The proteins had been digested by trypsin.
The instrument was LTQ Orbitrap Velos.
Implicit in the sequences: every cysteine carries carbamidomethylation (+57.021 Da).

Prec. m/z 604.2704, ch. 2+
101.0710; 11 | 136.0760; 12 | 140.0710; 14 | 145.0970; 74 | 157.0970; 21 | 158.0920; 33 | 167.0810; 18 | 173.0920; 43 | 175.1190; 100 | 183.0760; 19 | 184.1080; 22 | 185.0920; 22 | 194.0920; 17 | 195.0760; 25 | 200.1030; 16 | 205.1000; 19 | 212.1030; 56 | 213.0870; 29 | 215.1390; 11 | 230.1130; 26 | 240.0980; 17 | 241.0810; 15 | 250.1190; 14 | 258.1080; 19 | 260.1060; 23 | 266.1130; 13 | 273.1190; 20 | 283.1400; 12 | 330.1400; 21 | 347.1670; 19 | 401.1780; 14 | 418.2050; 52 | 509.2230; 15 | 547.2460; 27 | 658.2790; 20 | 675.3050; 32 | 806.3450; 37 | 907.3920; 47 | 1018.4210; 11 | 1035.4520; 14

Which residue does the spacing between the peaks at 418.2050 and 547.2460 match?
Subtraction gives 129.0410, which matches the residue mass of glutamate (E) (129.0426).

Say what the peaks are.
175.1190: y1+ +R, 347.1670: y3+ +GD, 418.2050: y4+ +A, 547.2460: y5+ +E, 675.3050: y6+ +Q, 806.3450: y7+ +M, 907.3920: y8+ +T, 1035.4520: y9+ +Q, 173.0920: b2+ +TA, 158.0920: y1-NH3+, 273.1190: y2-NH3+, 330.1400: y3-NH3+, 401.1780: y4-NH3+, 658.2790: y6-NH3+, 1018.4210: y9-NH3+, 509.2230: y9-H2O++, 283.1400: b3-H2O+, 145.0970: a2+, 200.1030: internal AQ, 212.1030: internal QT-H2O, 230.1130: internal QT, 240.0980: internal QE-H2O, 258.1080: internal QE, 260.1060: internal MQ, 101.0710: Imm-Q

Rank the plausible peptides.
TAQTMQEAGDR, probability 99%